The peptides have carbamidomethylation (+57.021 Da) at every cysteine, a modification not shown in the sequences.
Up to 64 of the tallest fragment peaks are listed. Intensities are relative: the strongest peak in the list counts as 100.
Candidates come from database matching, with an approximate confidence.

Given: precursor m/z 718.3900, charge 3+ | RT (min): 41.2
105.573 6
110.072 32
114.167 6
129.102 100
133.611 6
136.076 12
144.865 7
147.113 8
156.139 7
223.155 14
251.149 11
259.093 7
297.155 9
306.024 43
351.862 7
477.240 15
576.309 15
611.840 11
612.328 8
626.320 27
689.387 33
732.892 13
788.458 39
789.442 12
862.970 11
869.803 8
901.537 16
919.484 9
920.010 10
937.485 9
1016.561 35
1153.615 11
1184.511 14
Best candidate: DAKLDKSQIHDIVLVGGSTR picked at isotope +1 (moderate); or DAKLDKSQ(deam)IHDIVLVGGSTR (very low)
A deamidated peptide is hard to tell from a heavier isotope of the unmodified one.
Neutral mass: 2152.148 Da (M+1 peak)
Fragment annotation, taking the likeliest candidate: y8 = 788.46, y10 = 1016.56, y7 = 689.39, Imm-H = 110.07, b11 2+ = 626.32, y9 = 901.54, y5 = 477.24, y6 = 576.31, int(IH-CO) = 223.16, y14-NH3 2+ = 732.89, y16 2+ = 862.97, y11 = 1153.62, int(IH) = 251.15, b3-H2O = 297.16

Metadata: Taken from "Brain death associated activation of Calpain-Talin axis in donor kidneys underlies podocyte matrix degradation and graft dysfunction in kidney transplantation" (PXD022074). The material is from Homo sapiens. Sample conditions: run type: fraction series; material: kidney cortex biopsy, pooled; fraction: gel slice 15. Protease for the digest: trypsin. Acquisition was done on Q Exactive HF.